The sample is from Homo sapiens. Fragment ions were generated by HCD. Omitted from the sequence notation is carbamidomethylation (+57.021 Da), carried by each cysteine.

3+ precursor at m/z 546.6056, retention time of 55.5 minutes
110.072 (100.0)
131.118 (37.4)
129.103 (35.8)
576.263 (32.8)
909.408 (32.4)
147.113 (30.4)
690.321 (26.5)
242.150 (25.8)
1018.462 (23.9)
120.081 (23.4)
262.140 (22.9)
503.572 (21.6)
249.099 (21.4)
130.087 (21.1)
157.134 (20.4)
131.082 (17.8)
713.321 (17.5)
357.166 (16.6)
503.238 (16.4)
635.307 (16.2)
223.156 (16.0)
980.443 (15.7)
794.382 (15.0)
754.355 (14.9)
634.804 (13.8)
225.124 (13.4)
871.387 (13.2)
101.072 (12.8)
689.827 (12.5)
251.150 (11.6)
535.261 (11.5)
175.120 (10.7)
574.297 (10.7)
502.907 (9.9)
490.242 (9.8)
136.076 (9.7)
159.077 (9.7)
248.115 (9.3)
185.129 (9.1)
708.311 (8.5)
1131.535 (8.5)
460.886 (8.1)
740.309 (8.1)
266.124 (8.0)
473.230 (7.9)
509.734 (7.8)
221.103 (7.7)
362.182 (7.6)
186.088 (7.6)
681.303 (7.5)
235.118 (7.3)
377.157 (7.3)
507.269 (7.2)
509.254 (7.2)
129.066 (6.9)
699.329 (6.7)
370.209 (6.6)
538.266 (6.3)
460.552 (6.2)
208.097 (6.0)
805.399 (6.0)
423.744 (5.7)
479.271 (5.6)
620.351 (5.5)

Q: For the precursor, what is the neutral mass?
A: 1636.795 Da; that is (m/z − 1.00728) times 3.

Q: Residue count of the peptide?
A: A total of 14 residues.

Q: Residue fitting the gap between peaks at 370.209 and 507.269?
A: The gap is 137.060, which matches histidine (H), residue mass 137.059.

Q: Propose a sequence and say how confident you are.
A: LQQHIFSAHGQEDK (confidence 99%)

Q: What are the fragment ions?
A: 101.072 (immonium Q), 110.072 (immonium H), 120.081 (immonium F), 129.103 (y1-H2O), 130.087 (y1-NH3), 131.082 (int SA-CO), 147.113 (y1), 159.077 (int SA), 186.088 (int GQ), 223.156 (int HI-CO), 225.124 (b2-NH3), 242.150 (b2), 251.150 (int HI), 262.140 (y2), 266.124 (int QH), 357.166 (y6^2), 370.209 (b3), 479.271 (a4), 490.242 (b4-NH3), 507.269 (b4), 509.734 (y9^2), 576.263 (y5), 620.351 (b5), 634.804 (y11^2), 635.307 (y11^2 iso1), 689.827 (y12-H2O^2), 690.321 (y12-NH3^2), 713.321 (y6), 754.355 (y13-NH3^2), 871.387 (y8), 1018.462 (y9), 1131.535 (y10)

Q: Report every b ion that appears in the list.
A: b2, b3, b4 and b5.

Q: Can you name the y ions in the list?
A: y1, y2, y5, y6, y8, y9, y10 and y11.

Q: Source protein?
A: Zinc finger protein 521 (ZNF521, Q96K83), residues 1271 to 1284.